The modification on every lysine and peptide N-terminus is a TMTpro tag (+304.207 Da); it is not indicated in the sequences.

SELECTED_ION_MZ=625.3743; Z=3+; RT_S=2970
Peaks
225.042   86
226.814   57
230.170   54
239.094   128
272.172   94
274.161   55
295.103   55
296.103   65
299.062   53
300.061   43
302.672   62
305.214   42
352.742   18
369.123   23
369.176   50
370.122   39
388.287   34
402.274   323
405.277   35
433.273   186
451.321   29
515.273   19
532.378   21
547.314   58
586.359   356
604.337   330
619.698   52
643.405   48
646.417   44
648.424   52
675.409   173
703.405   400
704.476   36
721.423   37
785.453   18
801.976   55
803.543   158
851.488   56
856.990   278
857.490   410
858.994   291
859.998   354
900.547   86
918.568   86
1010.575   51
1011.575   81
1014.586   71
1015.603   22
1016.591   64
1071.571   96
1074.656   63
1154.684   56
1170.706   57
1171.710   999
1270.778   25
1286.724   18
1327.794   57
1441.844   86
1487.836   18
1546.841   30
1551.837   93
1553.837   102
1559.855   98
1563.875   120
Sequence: QNGVPGVDVKPR
Match confidence: 99%
Formula: C70[13C]14H142N20[15N]4O23; Calculated mass: 1873.1031 Da; Precursor mass error: -1.1 ppm; Cleavages seen: 9 of 11; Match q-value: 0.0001; Protein's organism: Bdellovibrio bacteriovorus; Neutral mass: 1873.101 Da; Stretches of unproven order: G6-V7, P11-R12
Fragment ions: 272.172 is y2; 305.214 is cleaved tag; 352.742 is y3++; 369.176 is int. PGVD; 402.274 is y4++; 405.277 is a1; 433.273 is b1; 532.378 is int. VK; 547.314 is b2; 586.359 is y8++; 604.337 is b3; 619.698 is precursor-NH3+++; 675.409 is a4; 703.405 is b4; 704.476 is y3; 721.423 is y11++; 801.976 is b10++; 803.543 is y4; 900.547 is int. PGVDVK; 918.568 is y5; 1071.571 is b8; 1074.656 is y7; 1154.684 is y8-NH3; 1171.710 is y8; 1270.778 is y9; 1327.794 is y10; 1441.844 is y11

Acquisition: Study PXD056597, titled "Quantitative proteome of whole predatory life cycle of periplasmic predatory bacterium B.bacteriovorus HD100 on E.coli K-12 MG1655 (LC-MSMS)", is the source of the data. The specimen is from Bdellovibrio bacteriovorus HD100. Conditions of this sample: strain: HD100 and K-12 MG1655; material: cell pellet; genotype: wild type; medium: Ca/HEPES buffer. Digestion protease: trypsin. The spectra were recorded on Orbitrap Fusion Lumos.